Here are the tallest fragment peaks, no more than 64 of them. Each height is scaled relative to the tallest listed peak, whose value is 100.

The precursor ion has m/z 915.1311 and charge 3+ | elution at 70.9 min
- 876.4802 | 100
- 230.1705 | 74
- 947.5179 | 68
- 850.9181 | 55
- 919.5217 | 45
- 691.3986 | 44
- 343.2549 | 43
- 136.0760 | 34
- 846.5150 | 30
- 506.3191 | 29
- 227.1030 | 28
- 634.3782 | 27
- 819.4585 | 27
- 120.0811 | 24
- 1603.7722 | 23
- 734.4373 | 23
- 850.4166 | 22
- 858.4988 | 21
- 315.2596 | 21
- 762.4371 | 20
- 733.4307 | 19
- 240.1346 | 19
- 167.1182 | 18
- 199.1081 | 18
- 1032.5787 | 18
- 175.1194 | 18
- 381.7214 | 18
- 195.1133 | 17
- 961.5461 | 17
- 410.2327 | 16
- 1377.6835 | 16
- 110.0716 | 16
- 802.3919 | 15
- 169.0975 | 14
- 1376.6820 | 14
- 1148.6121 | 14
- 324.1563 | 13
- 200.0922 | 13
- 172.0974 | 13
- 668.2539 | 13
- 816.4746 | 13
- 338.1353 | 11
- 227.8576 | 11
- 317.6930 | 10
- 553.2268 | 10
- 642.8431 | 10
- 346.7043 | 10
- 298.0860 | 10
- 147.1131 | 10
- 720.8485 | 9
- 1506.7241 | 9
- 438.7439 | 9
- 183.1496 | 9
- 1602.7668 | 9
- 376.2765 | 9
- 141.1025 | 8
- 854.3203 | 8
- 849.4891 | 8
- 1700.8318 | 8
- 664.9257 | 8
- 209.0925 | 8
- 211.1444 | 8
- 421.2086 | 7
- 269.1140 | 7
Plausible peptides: {"(tmt)-LYQGAGGAPPPEGGDDADLK(tmt)DEL": "99%"}
Theoretical neutral mass: 2742.3754 Da; Backbone bonds with an ion: 15 of 22; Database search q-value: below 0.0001; From protein: Endoplasmic reticulum chaperone BiP (Hsc70-3, P29844); Species: Drosophila melanogaster; Neutral mass: 2742.371 Da; Order not shown by the fragments: P11-E12, G13-D16, K20-L23
Ion assignments:
- 876.4802 | 100 b7
- 230.1705 | 74 intact tag
- 947.5179 | 68 b8
- 850.9181 | 55 ?
- 919.5217 | 45 a8
- 691.3986 | 44 b4
- 343.2549 | 43 b1
- 136.0760 | 34 imm Y
- 846.5150 | 30 y5
- 506.3191 | 29 b2
- 227.1030 | 28 internal-PE
- 634.3782 | 27 b3
- 819.4585 | 27 b6
- 120.0811 | 24 ?
- 1603.7722 | 23 ?
- 734.4373 | 23 a5
- 850.4166 | 22 y14++
- 858.4988 | 21 ?
- 315.2596 | 21 a1
- 762.4371 | 20 b5
- 733.4307 | 19 y4
- 240.1346 | 19 ?
- 167.1182 | 18 internal-PP-CO
- 199.1081 | 18 internal-PE-CO
- 1032.5787 | 18 y7
- 175.1194 | 18 ?
- 381.7214 | 18 ?
- 195.1133 | 17 internal-PP
- 961.5461 | 17 y6
- 410.2327 | 16 ?
- 1377.6835 | 16 y11 13C
- 110.0716 | 16 ?
- 802.3919 | 15 ?
- 169.0975 | 14 internal-AP
- 1376.6820 | 14 y11
- 1148.6121 | 14 ?
- 324.1563 | 13 internal-PPE
- 200.0922 | 13 ?
- 172.0974 | 13 ?
- 668.2539 | 13 ?
- 816.4746 | 13 ?
- 338.1353 | 11 ?
- 227.8576 | 11 ?
- 317.6930 | 10 ?
- 553.2268 | 10 internal-PPEGGD
- 642.8431 | 10 ?
- 346.7043 | 10 ?
- 298.0860 | 10 ?
- 147.1131 | 10 ?
- 720.8485 | 9 ?
- 1506.7241 | 9 ?
- 438.7439 | 9 ?
- 183.1496 | 9 ?
- 1602.7668 | 9 y13
- 376.2765 | 9 ?
- 141.1025 | 8 internal-AP-CO
- 854.3203 | 8 ?
- 849.4891 | 8 ?
- 1700.8318 | 8 ?
- 664.9257 | 8 ?
- 209.0925 | 8 internal-PE-H2O
- 211.1444 | 8 ?
- 421.2086 | 7 internal-PPPE
- 269.1140 | 7 ?

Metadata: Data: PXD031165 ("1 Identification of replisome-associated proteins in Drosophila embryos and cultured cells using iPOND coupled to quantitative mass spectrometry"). Taxon: Drosophila melanogaster. Conditions of this sample: extract: iPOND streptavidin pull-down of EdU-labelled nascent chromatin; multiplexed conditions: EdU pulse and thymidine chase replicates. Digest: trypsin. Peptides were fragmented with HCD.